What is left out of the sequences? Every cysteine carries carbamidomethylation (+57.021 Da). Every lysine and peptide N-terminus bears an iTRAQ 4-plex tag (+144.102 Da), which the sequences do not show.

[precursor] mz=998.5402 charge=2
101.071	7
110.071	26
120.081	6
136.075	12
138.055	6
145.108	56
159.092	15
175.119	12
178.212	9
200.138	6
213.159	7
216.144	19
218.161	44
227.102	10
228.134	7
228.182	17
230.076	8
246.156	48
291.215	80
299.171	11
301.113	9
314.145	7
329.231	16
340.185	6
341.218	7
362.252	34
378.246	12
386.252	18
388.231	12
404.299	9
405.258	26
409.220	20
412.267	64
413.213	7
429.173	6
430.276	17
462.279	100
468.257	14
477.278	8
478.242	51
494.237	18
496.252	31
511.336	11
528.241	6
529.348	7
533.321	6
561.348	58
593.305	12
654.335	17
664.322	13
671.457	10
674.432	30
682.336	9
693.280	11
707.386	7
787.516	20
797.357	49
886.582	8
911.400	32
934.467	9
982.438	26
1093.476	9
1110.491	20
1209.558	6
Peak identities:
imm Q	101.07
imm Y	136.08
intact tag	145.11
imm W	159.09
int. QV-CO	200.14
int. VI	213.16
a1+	218.16
int. QV	228.13
int. DN	230.08
b1+	246.16
y1+	291.22
int. AQV	299.17
int. DNA	301.11
int. NAQ	314.15
int. QVI	341.22
y2-NH3+	388.23
y2+	405.26
b2+	409.22
int. NAQV	413.21
int. DNAQ	429.17
y3+	462.28
a3+	468.26
b3-H2O+	478.24
b3+	496.25
y4+	561.35
a4+	654.34
b4-H2O+	664.32
y5+	674.43
b4+	682.34
y6+	787.52
b5+	797.36
y7+	886.58
b6+	911.40
b7+	982.44
b8-NH3+	1093.48
b8+	1110.49
b9+	1209.56
Interpretation: TYSWDNAQVILVGNK
Estimated confidence: 0.50
Lower-ranked matches: TYSWDNAQVLLVGNK 0.50
Mass alone cannot separate the I and L versions.

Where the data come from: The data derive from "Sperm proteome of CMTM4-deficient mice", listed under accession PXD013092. The biological material was derived from Mus musculus. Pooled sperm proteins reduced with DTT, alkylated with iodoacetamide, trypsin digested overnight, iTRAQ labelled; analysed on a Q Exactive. Recorded for this sample: material: sperm; itraq mix: Cmtm4 knockout and wild type. Enzyme: trypsin. The instrument was Q Exactive.